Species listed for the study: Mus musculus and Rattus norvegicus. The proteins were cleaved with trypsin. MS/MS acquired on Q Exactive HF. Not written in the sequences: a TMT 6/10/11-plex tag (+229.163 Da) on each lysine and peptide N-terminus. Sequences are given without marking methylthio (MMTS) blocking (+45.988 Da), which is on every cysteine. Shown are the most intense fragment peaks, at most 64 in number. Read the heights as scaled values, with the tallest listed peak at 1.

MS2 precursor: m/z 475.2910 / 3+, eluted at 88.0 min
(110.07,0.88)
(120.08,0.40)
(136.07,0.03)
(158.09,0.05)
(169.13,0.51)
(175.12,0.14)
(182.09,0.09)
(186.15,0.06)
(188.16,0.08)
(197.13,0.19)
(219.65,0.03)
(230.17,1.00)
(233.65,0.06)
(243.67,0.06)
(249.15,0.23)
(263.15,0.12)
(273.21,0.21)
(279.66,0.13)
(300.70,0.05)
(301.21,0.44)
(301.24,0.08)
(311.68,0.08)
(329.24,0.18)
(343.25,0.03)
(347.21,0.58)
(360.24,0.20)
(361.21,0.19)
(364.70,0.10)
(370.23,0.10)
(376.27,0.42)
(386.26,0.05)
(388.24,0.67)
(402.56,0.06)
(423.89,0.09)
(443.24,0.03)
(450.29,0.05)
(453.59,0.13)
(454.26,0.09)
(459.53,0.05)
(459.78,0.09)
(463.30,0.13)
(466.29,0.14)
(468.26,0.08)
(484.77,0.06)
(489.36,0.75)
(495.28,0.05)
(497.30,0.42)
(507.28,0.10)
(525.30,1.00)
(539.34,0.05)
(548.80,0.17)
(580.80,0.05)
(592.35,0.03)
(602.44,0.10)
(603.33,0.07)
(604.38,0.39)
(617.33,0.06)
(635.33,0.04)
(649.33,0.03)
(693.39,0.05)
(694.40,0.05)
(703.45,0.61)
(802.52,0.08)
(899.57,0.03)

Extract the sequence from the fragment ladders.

A neutral mass of 1422.851 Da follows from the precursor at m/z 475.2910 with charge 3+.

y-ion ladder, read starting at the C-terminus, from H2O plus a proton (19.018):
y1 376.27: +357.25 = K(+229.16)
y2 489.36: +113.09 = L/I
y3 604.38: +115.02 = D
y4 703.45: +99.07 = V
y5 802.52: +99.07 = V
y6 899.57: +97.05 = P
Remaining mass between the last y ion and MH+: 524.29 = residues left unassigned

Take a proton (1.007) as the start and read the b series from the N-terminus:
b1 301.21: +300.20 = A with the terminal +229.16
b2 388.24: +87.03 = S
b3 525.30: +137.06 = H

The peptide comes out as ASHPVVDLK, calculated mass 1422.860 Da. The ladders do not distinguish L from I.

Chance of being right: 99%
Identified fragments: 376.27 is y1, 489.36 is y2, 604.38 is y3, 703.45 is y4, 802.52 is y5, 899.57 is y6, 450.29 is y6^2+, 301.21 is b1, 388.24 is b2, 525.30 is b3, 263.15 is b3^2+, 311.68 is b4^2+, 361.21 is b5^2+, 468.26 is b7^2+, 370.23 is b2-H2O, 507.28 is b3-H2O, 273.21 is a1, 360.24 is a2, 497.30 is a3, 169.13 is int. PV-CO, 197.13 is int. PV, 110.07 is immonium H, 230.17 is intact tag